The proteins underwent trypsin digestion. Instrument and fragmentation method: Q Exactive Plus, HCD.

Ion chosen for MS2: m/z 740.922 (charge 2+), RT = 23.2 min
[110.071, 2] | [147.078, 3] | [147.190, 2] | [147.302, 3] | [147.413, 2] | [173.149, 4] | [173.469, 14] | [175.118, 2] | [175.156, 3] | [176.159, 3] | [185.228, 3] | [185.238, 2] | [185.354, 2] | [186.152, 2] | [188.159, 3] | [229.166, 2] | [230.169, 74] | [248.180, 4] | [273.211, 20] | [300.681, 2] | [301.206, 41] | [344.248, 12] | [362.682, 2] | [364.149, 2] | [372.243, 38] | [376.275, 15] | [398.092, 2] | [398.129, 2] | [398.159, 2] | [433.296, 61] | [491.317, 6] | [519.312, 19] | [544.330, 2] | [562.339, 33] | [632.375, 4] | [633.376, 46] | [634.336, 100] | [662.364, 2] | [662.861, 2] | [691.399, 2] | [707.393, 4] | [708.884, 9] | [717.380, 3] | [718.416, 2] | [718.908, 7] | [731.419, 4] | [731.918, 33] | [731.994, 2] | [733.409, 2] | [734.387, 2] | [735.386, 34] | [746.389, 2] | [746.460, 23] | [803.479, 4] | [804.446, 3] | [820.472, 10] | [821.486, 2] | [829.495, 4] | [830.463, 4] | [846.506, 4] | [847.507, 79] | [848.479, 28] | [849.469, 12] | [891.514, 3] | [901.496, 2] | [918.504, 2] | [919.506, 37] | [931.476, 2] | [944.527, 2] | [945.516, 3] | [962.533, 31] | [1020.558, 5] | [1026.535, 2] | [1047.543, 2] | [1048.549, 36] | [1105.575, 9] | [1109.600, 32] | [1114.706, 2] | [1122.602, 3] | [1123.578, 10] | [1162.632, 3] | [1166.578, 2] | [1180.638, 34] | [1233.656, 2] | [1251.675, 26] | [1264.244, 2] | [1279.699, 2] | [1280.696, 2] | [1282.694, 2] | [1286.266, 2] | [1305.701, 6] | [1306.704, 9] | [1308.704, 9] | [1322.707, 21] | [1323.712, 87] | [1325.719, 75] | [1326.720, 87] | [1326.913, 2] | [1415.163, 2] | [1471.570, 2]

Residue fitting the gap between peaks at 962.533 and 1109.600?
Subtraction gives 147.067, which matches the residue mass of phenylalanine (F) (147.068).

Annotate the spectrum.
intact tag (230.169) | a1 (273.211) | b1 (301.206) | a2 (344.248) | internal FDT (364.149) | b2 (372.243) | y1 (376.275) | y2 (433.296) | a3 (491.317) | b3 (519.312) | y3-H2O (544.330) | y3 (562.339) | y4 (633.376) | b4 (634.336) | a5 (707.393) | b5-H2O (717.380) | precursor-H2O^2 (731.918) | b5 (735.386) | y5 (746.460) | y6-H2O (829.495) | b6-H2O (830.463) | y6 (847.507) | a7 (891.514) | b7-H2O (901.496) | b7 (919.506) | y7-H2O (944.527) | y7 (962.533) | a8 (1020.558) | b8 (1048.549) | b9 (1105.575) | y8 (1109.600) | y9-H2O (1162.632) | y9 (1180.638)

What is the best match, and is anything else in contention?
(+229.16)-AAFDTLAEGK(+229.16) [firm]

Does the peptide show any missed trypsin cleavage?
No, none.

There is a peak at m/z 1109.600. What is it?
The ion y8 accounts for m/z 1109.600: the last 8 residues (FDTLAEGK), charge 1+.